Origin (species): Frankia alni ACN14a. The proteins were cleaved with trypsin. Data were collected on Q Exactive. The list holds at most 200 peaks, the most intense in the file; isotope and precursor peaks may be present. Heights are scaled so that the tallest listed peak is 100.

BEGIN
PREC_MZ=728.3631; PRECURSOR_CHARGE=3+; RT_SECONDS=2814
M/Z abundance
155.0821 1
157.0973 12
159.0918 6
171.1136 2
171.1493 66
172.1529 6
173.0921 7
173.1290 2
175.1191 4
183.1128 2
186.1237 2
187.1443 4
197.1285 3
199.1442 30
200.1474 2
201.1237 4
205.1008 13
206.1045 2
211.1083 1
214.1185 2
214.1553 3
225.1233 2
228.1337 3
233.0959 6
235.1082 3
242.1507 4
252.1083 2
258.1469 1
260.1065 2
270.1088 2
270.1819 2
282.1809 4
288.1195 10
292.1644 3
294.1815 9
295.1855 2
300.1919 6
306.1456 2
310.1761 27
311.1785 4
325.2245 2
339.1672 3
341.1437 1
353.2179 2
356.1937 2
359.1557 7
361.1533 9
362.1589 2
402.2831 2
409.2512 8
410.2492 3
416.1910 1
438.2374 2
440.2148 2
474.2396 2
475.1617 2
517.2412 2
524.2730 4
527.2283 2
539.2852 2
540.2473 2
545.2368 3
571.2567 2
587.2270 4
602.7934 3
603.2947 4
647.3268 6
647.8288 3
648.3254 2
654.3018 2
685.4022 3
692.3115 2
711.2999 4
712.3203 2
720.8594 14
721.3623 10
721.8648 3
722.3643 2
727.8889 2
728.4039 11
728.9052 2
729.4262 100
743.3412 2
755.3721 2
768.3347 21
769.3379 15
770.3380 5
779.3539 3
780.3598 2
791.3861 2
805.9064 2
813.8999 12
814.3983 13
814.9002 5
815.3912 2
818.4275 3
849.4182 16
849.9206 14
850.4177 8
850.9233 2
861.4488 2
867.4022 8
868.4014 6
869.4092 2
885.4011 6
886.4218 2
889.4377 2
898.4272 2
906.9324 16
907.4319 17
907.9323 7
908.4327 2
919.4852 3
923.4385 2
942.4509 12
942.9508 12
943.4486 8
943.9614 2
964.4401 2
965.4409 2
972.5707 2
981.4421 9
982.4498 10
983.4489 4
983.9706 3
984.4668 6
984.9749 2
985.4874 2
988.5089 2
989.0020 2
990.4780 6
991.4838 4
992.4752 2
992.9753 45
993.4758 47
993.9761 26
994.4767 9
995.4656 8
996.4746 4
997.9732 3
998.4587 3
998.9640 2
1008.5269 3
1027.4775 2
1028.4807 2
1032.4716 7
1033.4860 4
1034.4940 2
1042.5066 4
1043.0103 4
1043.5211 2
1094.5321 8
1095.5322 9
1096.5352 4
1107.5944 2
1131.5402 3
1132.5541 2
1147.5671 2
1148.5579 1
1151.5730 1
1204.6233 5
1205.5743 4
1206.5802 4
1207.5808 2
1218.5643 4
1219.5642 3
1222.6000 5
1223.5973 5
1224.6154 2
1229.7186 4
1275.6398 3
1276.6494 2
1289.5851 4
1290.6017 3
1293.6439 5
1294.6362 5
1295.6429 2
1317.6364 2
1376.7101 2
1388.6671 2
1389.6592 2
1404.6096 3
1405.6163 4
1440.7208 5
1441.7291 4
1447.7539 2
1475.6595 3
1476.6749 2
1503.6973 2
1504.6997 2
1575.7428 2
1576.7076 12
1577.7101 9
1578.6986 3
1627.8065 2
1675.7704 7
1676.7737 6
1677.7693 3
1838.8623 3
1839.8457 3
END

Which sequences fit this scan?
1. VVTADAWFAARPSGTEDVYK, probability 99%

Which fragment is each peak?
155.0821 int TA-H2O | 159.0918 imm W | 171.1493 a2 | 172.1529 a2 13C | 173.0921 int TA | 173.1290 int VT-CO | 183.1128 int VT-H2O | 199.1442 b2 | 200.1474 b2 13C | 201.1237 int VT | 270.1088 int TAD-H2O | 282.1809 b3-H2O | 288.1195 int TAD | 292.1644 y2-H2O | 300.1919 b3 | 310.1761 y2 | 311.1785 y2 13C | 353.2179 b4-H2O | 359.1557 int TADA | 524.2730 y4 | 539.2852 b6-H2O | 587.2270 int PSGTED | 603.2947 y11-NH3^2+ | 647.3268 y12^2+ | 647.8288 y12^2+ 13C | 648.3254 y12^2+ 13C2 | 720.8594 y13^2+ | 721.3623 y13^2+ 13C | 721.8648 y13^2+ 13C2 | 722.3643 y13^2+ 13C3 | 813.8999 y14^2+ | 814.3983 y14^2+ 13C | 814.9002 y14^2+ 13C2 | 849.4182 y15^2+ | 849.9206 y15^2+ 13C | 850.4177 y15^2+ 13C2 | 850.9233 y15^2+ 13C3 | 906.9324 y16^2+ | 907.4319 y16^2+ 13C | 907.9323 y16^2+ 13C2 | 908.4327 y16^2+ 13C3 | 942.4509 y17^2+ | 942.9508 y17^2+ 13C | 943.4486 y17^2+ 13C2 | 983.9706 y18-H2O^2+ | 984.4668 y18-NH3^2+ | 984.9749 y18-NH3^2+ 13C | 992.9753 y18^2+ | 993.4758 y18^2+ 13C | 993.9761 y18^2+ 13C2 | 994.4767 y18^2+ 13C3 | 995.4656 y9 | 996.4746 y9 13C | 1042.5066 y19^2+ | 1043.0103 y19^2+ 13C | 1043.5211 y19^2+ 13C2 | 1151.5730 y10 | 1205.5743 y11-NH3 | 1206.5802 y11-NH3 13C | 1207.5808 y11-NH3 13C2 | 1222.6000 y11 | 1223.5973 y11 13C | 1275.6398 y12-H2O | 1276.6494 y12-H2O 13C | 1293.6439 y12 | 1294.6362 y12 13C | 1295.6429 y12 13C2 | 1440.7208 y13 | 1441.7291 y13 13C
Likely co-fragmented peptide: TMQLNVGGNMDFK [z=2] - 233.0959 b2 | 294.1815 y2 | 361.1533 b3 | 474.2396 b4 | 540.2473 y4 | 768.3347 y7 | 867.4022 y8 | 981.4421 y9 | 1094.5321 y10